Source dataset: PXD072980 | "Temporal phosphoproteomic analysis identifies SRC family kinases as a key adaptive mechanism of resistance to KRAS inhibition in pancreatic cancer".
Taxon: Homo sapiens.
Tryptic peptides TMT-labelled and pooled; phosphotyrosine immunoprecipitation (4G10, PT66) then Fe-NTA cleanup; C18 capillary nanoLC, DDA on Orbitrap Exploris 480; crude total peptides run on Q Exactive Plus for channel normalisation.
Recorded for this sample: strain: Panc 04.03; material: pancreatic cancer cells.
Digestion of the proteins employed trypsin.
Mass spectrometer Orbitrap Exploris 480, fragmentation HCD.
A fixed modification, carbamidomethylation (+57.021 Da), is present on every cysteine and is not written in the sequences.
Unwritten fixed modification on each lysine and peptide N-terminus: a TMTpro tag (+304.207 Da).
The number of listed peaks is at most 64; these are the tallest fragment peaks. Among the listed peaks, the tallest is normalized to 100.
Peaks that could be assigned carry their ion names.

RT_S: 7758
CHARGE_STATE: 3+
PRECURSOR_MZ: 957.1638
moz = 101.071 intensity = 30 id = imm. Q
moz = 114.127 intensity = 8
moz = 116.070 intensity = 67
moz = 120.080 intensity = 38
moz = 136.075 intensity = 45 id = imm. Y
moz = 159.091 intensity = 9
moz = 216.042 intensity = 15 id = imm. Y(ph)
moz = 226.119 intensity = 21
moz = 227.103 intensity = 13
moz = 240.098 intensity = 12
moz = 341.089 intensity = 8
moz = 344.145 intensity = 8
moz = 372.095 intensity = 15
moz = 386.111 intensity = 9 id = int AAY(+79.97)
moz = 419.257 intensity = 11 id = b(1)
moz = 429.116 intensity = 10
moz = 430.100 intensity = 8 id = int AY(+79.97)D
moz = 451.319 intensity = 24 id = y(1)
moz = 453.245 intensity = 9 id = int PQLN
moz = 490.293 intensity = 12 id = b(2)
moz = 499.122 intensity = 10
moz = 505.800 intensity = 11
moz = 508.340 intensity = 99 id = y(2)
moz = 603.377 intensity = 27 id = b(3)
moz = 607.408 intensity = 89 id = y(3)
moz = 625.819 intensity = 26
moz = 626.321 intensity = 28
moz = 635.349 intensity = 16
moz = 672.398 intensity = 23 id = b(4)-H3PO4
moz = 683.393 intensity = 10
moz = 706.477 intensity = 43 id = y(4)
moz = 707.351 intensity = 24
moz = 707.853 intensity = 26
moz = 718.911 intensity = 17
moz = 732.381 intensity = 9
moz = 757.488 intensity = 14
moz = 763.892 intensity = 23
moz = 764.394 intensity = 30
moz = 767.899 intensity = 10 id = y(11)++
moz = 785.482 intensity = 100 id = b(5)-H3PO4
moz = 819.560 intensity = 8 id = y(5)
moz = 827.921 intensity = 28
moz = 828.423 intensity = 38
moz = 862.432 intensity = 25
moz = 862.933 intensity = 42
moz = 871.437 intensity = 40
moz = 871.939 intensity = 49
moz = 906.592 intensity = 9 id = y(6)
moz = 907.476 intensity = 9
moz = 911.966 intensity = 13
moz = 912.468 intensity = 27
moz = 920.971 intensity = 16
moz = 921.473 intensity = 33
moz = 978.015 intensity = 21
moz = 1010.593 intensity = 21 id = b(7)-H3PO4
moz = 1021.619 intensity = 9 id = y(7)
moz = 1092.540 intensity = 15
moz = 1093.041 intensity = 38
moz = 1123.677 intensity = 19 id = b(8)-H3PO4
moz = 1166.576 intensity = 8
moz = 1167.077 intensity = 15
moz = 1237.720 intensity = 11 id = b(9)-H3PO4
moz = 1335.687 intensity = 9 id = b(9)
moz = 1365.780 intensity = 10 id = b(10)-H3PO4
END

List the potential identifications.
NAIS(+79.97)LPQLNQAAY(+79.97)DSLVVGK, firm

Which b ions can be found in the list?
b1, b2, b3 and b9.

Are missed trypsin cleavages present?
Missed sites: 0.

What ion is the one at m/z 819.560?
That's y(5) at m/z 819.560, in other words the last 5 residues (LVVGK), charge 1+.